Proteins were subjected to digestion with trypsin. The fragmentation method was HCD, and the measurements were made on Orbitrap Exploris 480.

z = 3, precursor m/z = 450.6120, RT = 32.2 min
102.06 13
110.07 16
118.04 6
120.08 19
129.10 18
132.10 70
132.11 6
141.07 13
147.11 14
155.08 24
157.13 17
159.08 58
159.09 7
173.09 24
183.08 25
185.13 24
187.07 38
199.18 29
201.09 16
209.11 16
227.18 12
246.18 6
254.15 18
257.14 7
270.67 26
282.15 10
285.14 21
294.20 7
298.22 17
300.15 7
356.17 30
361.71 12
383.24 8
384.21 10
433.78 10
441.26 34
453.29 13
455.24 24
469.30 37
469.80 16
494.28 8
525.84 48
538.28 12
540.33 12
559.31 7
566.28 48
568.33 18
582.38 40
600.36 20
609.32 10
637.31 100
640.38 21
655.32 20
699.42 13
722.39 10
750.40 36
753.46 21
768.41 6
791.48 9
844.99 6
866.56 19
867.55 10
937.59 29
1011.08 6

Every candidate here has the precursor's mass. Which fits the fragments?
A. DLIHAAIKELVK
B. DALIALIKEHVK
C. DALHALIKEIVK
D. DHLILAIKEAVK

DALIALIKEHVK, candidate B.

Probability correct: 99%
Marked peaks:
* 102.06 = immonium E
* 110.07 = immonium H
* 129.10 = y1-H2O
* 147.11 = y1
* 159.08 = a2
* 187.07 = b2
* 246.18 = y2
* 282.15 = b3-H2O
* 298.22 = ALI internal
* 300.15 = b3
* 383.24 = y3
* 433.78 = y7^2+
* 494.28 = y4-H2O
* 525.84 = y9^2+
* 582.38 = y10^2+
* 640.38 = y5
* 753.46 = y6
* 937.59 = y8